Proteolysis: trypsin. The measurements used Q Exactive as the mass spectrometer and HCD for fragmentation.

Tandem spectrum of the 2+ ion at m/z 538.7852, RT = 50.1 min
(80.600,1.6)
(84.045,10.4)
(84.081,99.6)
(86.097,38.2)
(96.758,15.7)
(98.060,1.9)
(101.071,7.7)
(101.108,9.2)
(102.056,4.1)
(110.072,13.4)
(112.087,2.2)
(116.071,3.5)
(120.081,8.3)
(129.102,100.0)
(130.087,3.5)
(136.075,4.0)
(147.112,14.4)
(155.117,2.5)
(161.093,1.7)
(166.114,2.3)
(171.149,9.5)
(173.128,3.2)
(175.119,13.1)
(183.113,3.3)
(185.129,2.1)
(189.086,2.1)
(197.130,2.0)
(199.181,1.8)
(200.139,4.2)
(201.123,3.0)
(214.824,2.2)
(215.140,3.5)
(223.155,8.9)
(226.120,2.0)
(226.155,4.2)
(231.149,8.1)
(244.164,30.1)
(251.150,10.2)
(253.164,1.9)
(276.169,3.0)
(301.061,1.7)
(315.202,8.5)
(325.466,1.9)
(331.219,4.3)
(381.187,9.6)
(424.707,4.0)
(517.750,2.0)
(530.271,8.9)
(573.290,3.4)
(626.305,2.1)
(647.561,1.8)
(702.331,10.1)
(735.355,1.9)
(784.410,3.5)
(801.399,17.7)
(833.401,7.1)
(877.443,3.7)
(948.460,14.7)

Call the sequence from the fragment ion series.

The 2+ precursor at m/z 538.7852 corresponds to a neutral mass of 1075.556 Da.

Beginning at water plus a proton (19.018), read the y ions from the C-terminus:
y1 147.112: +128.094 = K
y2 244.164: +97.052 = P
y3 315.202: +71.038 = A
y5 573.290: +258.088 = possibly E + E
y6 702.331: +129.041 = E
y7 801.399: +99.068 = V
y8 948.460: +147.061 = F
From the last y ion to the whole peptide (MH+): 128.10 = K

b ladder from the N-terminus, baseline proton = 1.007:
b2 276.169: +275.162 = possibly F + K (order not shown)
b ion 833.401: +557.232 = a gap, not read here
End of the b ladder to MH+ - H2O: 225.15 = possibly K + P (order not shown)

So far the sequence reads KFVE[258.088 Da]APK, with masses in place of the unread parts.

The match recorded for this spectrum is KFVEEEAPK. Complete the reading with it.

258.088 Da is EE, whose residues add up to 258.085.
The peptide's calculated mass is 1075.555 Da.

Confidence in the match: confident, 99%
Assigned peaks:
y1-18 129.102
Imm-K-17 84.081
y2 244.164
y7 801.399
y8 948.460
y1 147.112
Imm-E-18 84.045
y6 702.331
a1 101.108
prec-17^2 530.271
y3 315.202
Imm-F 120.081
b7 833.401
y2-18 226.155
Imm-E 102.056
y1-17 130.087
y5 573.290
b2 276.169